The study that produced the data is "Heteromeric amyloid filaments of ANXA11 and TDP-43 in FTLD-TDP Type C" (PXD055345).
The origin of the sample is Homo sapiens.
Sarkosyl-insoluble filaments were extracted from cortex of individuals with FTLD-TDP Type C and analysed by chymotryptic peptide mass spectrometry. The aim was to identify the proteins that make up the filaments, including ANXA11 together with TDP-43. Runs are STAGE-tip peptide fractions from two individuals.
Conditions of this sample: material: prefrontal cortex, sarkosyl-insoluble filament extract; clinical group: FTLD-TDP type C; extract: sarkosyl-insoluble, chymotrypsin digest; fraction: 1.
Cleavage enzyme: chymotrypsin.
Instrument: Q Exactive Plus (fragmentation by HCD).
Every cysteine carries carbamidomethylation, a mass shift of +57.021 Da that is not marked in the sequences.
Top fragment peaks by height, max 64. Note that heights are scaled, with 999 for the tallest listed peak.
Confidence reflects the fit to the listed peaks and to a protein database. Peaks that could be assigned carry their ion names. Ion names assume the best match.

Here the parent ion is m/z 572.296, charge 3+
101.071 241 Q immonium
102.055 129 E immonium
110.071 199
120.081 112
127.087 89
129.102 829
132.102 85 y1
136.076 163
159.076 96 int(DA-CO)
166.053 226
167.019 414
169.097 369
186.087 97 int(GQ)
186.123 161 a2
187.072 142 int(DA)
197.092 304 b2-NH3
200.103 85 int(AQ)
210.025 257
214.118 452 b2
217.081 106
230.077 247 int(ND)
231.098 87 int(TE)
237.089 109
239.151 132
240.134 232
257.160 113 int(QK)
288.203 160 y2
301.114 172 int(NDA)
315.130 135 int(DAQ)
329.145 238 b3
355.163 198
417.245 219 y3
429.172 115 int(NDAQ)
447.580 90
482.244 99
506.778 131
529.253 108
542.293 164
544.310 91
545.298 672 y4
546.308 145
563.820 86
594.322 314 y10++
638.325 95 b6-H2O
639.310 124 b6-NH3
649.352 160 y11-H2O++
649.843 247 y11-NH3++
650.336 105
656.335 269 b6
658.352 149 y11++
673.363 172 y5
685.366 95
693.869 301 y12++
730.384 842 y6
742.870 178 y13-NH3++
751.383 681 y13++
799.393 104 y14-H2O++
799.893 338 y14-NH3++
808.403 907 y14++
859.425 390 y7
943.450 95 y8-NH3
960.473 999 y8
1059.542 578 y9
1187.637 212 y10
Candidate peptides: {"VNDAQKVTEGQQERL": 0.99}
Molecular formula: C70H119N23O27 | Calculated mass: 1713.8646 Da | Bonds covered: 14 of 14 | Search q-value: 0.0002 | Source protein: Transcription intermediary factor 1-beta (TRIM28, Q13263) | Position in protein: 314-328 | Organism: Homo sapiens | Stretches of unproven order: none